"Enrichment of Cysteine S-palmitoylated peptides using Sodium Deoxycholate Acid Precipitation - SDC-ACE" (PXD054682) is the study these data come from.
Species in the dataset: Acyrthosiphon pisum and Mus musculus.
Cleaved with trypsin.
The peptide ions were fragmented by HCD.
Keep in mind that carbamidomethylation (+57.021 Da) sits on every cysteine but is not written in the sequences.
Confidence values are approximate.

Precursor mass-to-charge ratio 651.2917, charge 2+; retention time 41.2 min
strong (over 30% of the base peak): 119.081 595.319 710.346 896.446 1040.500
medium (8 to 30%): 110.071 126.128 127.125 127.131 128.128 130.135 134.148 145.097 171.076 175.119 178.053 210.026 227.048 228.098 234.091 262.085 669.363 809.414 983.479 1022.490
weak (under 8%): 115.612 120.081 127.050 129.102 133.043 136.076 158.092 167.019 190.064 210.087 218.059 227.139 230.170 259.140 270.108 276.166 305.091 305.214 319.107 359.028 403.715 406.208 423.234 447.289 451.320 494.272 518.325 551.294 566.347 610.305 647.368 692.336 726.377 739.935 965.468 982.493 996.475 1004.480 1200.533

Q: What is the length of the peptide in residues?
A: 12 residues in total.

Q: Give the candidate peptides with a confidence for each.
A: TCGSSVDTAFTR
Posterior probability: 99%
Lower-ranked matches: none

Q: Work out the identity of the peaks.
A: 120.081 F immonium; 133.043 C(cam) immonium; 158.092 y1-NH3; 175.119 y1; 190.064 CG-CO internal; 218.059 CG internal; 234.091 a2; 259.140 y2-NH3; 262.085 b2; 276.166 y2; 305.091 CGS internal; 319.107 b3; 406.208 y3-NH3; 423.234 y3; 494.272 y4; 595.319 y5; 692.336 y6-H2O; 710.346 y6; 809.414 y7; 896.446 y8; 965.468 y9-H2O; 983.479 y9; 1022.490 y10-H2O; 1040.500 y10; 1200.533 y11